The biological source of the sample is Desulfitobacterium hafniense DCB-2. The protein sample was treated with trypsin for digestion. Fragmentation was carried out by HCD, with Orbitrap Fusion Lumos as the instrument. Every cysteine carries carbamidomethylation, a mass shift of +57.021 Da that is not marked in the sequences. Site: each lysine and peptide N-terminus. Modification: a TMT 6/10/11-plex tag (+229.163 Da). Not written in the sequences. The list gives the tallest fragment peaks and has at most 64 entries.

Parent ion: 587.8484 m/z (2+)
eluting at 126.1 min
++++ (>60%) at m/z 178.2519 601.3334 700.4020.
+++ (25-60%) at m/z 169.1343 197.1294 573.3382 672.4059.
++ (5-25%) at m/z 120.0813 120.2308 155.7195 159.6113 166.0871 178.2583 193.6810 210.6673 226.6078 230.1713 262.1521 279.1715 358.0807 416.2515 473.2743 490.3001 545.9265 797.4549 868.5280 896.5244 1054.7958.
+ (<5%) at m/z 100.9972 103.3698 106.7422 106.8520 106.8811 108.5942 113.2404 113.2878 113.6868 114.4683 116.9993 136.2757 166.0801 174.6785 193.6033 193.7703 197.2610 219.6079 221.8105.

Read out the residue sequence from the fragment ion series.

Precursor record: m/z 587.8484 | charge 2+ | neutral mass 1173.682 Da.

b series (read from the N-terminus; start 1.007, a proton):
b1 416.2515: +415.2442 = W with the terminal +229.16
b2 473.2743: +57.0228 = G
b3 601.3334: +128.0591 = Q
b4 700.4020: +99.0686 = V
b5 797.4549: +97.0529 = P
b6 896.5244: +99.0695 = V
Delta mass, final b ion to full peptide (MH+ minus water): 260.15 = tentatively F + L/I, order unknown

The steps fix WGQVPV[gap 260.15], where a mass stands for residues that they leave open.

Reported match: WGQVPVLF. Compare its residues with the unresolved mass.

Gap 260.15 -> LF (260.152)
The peptide's calculated mass is 1173.675 Da.

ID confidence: 0.99
Identified fragments:
ion	m/z
y1	166.0871
y2	279.1715
b1	416.2515
b2	473.2743
b3	601.3334
b4	700.4020
b5	797.4549
b6	896.5244
a3	573.3382
a4	672.4059
a6	868.5280
int VP-CO	169.1343
int VP	197.1294
immonium F	120.0813
cleaved tag	230.1713